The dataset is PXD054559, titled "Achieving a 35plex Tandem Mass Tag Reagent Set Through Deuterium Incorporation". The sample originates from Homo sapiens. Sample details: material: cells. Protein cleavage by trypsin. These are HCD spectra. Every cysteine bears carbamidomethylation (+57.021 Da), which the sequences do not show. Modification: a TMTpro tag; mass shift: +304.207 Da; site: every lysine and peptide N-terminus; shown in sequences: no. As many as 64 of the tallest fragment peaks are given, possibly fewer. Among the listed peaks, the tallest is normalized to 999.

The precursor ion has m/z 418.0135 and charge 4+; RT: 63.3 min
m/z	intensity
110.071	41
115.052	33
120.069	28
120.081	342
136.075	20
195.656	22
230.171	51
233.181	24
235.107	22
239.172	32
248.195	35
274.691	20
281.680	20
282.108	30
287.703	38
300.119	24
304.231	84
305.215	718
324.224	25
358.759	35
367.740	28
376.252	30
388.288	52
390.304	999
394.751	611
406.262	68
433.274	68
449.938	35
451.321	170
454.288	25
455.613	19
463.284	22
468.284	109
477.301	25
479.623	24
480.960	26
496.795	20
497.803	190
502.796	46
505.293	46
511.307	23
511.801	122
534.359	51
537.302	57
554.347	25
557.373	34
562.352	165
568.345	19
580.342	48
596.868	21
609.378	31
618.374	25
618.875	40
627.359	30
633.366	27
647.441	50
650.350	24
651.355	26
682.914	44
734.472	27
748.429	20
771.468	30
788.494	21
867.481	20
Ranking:
  IRVDFSIT[Dehydrated]K - 90%
Formula: C65[13C]14H131N15[15N]4O19 | Calculated mass: 1668.0220 Da | Cleavages seen: 6 of 8 | Organism: Homo sapiens | Neutral mass: 1668.025 Da | Residues whose order the peaks leave open: I1-R2, V3-D4
Peak annotations:
m/z 390.30: a1
m/z 305.22: cleaved tag
m/z 394.75: b4^2
m/z 120.08: Imm-F
m/z 451.32: y1
m/z 511.80: b6^2
m/z 468.28: b5^2
m/z 534.36: y2
m/z 647.44: y3
m/z 502.80: b6-H2O^2
m/z 287.70: b2^2
m/z 557.37: b2-NH3
m/z 771.47: b4-NH3
m/z 367.74: y4^2
m/z 734.47: y4
m/z 324.22: y3^2
m/z 235.11: int. FS
m/z 788.49: b4
m/z 568.35: b7^2